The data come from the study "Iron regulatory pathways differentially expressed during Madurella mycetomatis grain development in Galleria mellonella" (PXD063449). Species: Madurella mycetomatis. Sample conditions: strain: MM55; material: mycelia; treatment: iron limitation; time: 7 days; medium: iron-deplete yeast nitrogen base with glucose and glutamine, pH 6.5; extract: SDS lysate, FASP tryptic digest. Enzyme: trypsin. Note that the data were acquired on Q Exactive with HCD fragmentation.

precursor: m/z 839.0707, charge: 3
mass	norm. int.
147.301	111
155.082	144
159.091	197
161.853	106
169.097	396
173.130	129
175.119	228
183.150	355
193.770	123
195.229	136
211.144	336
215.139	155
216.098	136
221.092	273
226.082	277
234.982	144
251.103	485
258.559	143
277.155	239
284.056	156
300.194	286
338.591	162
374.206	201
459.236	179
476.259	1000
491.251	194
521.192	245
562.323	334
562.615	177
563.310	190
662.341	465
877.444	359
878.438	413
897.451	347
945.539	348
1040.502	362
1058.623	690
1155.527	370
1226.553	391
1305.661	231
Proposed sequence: EKAFNQTDELLADYSQWPFGR (90%)
Monoisotopic mass: 2514.1816 Da
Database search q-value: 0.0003
From protein: Vacuolar protein sorting-associated protein 74 (MMYC01_208226, A0A175VV24)
Residues: 289-309
Protein's organism: Madurella mycetomatis
Measured neutral mass: 2514.190 Da
Residues the ladder does not order: E1-F4, N5-L11, S15-Q16, W17-G20
Ion assignments:
- W immonium, 159.091
- y1, 175.119
- y4-NH3, 459.236
- b4, 476.259
- y5, 662.341
- y7, 877.444
- y8, 1040.502
- y9, 1155.527
- y10, 1226.553